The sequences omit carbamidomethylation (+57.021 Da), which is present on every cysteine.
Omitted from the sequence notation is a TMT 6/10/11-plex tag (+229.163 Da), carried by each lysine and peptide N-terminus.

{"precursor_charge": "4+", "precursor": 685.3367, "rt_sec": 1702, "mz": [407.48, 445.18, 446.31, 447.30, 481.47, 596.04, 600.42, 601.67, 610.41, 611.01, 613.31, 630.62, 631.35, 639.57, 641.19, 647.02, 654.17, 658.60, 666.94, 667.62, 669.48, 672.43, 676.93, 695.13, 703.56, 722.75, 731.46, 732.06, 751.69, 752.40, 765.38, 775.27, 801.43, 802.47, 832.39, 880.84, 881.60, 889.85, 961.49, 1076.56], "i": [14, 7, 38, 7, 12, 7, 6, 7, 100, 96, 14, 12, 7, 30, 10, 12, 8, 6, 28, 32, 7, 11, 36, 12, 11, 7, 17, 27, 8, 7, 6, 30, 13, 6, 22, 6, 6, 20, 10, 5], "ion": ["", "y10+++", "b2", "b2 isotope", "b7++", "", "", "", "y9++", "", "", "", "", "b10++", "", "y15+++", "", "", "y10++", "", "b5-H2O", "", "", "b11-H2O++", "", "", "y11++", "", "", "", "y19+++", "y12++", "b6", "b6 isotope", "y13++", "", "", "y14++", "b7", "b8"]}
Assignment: SEPGSNCDNSELPGTLHNSHK [highly likely, 90%]
Mods: only the fixed ones | Elemental formula: C107[13C]8H182N32[15N]2O41S | Monoisotopic mass: 2737.3132 Da | Mass error: +1.7 ppm | Explained intensity: 53% | Backbone bonds with an ion: 8 of 20 | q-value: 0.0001 | Protein: CASP8-associated protein 2 (CASP8AP2, Q9UKL3) | Location: 1814-1834 | Taxon: Homo sapiens | Stretches of unproven order: S1-E2, P3-N6, P13-K21

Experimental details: The sample was taken from Homo sapiens. Recorded for this sample: run type: fraction series; strain: Jurkat; material: cells; health: T-cell acute lymphoblastic leukemia cell line; time: 4 hours; tmt channels: vehicle (DMSO) x3, ALV1 1 µM, ALV2 1 µM; fraction: 12. The proteins underwent trypsin digestion. The instrument was Orbitrap Fusion Lumos, and the fragmentation method was CID. Fragment masses are of low resolution, good to about 0.5 m/z.